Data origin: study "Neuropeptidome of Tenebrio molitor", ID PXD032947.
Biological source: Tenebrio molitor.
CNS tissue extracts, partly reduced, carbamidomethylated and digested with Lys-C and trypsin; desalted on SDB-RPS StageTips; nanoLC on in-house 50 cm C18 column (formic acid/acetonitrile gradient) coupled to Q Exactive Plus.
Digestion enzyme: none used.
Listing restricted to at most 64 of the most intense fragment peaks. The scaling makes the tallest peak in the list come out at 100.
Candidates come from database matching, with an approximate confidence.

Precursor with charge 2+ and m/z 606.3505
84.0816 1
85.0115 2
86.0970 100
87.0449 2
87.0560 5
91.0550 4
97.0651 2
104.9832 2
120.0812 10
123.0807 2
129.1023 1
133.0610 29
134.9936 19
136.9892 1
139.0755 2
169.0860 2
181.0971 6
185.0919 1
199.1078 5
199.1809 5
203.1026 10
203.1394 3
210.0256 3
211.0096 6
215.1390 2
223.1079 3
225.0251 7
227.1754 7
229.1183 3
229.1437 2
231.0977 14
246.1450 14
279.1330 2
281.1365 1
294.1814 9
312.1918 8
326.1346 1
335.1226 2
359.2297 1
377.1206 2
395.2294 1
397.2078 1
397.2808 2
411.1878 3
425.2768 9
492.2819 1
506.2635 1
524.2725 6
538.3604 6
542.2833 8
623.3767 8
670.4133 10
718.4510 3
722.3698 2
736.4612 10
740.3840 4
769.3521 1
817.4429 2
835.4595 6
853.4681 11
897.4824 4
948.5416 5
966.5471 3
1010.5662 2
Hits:
* TEPTLPTILLN (prob. 99%)
Formula: C55H94N12O18
Monoisotopic mass: 1210.6809 Da
Precursor error: +4.6 ppm
Precursor neutral mass: 1210.686 Da
Fragment annotation:
y1: 133.0610
y2: 246.1450
y3: 359.2297
y6: 670.4133
b2: 231.0977
b5: 542.2833
b7: 740.3840
b8: 853.4681
b9: 966.5471
y2-NH3: 229.1183
b4-H2O: 411.1878
b5-H2O: 524.2725
b7-H2O: 722.3698
b8-H2O: 835.4595
b9-H2O: 948.5416
a2: 203.1026
internal PT-H2O: 181.0971
internal PT: 199.1078
internal IL-CO: 199.1809
internal TL: 215.1390
internal IL: 227.1754
internal PTL-H2O: 294.1814
internal PTL: 312.1918
internal LPTI: 425.2768
internal PTILL: 538.3604
internal PTLPTI: 623.3767
imm L/I: 86.0970
imm N: 87.0560